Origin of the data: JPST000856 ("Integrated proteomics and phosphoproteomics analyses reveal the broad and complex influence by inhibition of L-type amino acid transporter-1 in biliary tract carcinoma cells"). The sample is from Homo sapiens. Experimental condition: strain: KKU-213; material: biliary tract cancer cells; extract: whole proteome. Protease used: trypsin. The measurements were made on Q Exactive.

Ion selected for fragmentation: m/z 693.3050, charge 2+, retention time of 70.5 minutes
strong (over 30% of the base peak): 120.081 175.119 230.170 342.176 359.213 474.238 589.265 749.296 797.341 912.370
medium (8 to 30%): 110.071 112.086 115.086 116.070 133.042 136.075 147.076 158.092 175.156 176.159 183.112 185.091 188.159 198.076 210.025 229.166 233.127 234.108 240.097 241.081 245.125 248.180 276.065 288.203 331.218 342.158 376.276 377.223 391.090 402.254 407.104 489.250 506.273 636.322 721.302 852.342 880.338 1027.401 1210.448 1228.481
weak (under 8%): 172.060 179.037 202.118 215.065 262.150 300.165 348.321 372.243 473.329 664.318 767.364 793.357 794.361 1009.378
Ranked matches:
  [TMT6plex]-EN[Deamidated]DC[Carbamidomethyl]MFPSR	confident, 99%
Precursor error: +0.0 ppm | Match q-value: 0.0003 | Precursor neutral mass: 1384.595 Da | Stretches of unproven order: none
Matched peaks: 175.119 = y1 +R | 262.150 = y2 +S | 506.273 = y4 +FP | 797.341 = y6 +C[Carbamidomethyl]M | 912.370 = y7 +D | 359.213 = b1 +[TMT6plex]-E | 474.238 = b2 +N[Deamidated] | 589.265 = b3 +D | 749.296 = b4 +C[Carbamidomethyl] | 880.338 = b5 +M | 1027.401 = b6 +F | 158.092 = y1-NH3 | 245.125 = y2-NH3 | 342.176 = y3-NH3 | 489.250 = y4-NH3 | 331.218 = a1 | 721.302 = a4 | 852.342 = a5 | 185.091 = int PS | 276.065 = int DC[Carbamidomethyl] | 391.090 = int N[Deamidated]DC[Carbamidomethyl] | 407.104 = int DC[Carbamidomethyl]M | 112.086 = immonium R-NH3 | 120.081 = immonium F | 133.042 = immonium C(cam) | 230.170 = cleaved tag